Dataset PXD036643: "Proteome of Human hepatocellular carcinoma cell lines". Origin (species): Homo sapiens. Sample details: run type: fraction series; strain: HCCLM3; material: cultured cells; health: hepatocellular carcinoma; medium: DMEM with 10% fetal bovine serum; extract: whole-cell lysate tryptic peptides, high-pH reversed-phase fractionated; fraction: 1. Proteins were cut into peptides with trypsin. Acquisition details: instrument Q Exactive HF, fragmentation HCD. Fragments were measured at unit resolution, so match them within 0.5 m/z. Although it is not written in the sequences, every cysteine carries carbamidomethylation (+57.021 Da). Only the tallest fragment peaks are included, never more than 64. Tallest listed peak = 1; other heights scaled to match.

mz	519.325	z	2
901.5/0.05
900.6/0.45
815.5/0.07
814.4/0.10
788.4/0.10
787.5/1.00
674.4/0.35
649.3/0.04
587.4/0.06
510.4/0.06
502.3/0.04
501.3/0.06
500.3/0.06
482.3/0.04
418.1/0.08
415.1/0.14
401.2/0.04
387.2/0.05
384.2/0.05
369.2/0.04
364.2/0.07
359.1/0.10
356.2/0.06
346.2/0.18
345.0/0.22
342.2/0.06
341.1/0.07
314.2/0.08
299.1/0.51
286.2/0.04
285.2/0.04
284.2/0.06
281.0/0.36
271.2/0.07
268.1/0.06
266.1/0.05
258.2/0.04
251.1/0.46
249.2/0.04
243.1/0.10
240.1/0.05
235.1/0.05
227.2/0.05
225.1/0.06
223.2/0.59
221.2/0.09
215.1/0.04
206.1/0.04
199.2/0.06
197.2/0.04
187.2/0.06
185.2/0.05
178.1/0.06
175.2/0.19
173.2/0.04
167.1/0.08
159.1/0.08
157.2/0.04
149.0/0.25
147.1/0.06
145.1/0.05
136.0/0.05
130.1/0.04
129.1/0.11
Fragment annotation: 175.2 y1, 401.2 y3, 500.3 y4, 587.4 y5, 674.4 y6, 787.5 y7, 900.6 y8, 251.1 b2, 364.2 b3, 157.2 y1-H2O, 271.2 y2-NH3, 482.3 y4-H2O, 223.2 a2, 788.4 y7 isotope, 901.5 y8 isotope
Candidates:
  HLISSVLLR (confident, 99%)
Mods: none
Explained intensity: 46%
Backbone bonds with an ion: 7 of 8
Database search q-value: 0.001
Source protein: tRNA (32-2'-O)-methyltransferase regulator THADA (THADA, Q6YHU6)
Termini: one end was not made by the enzyme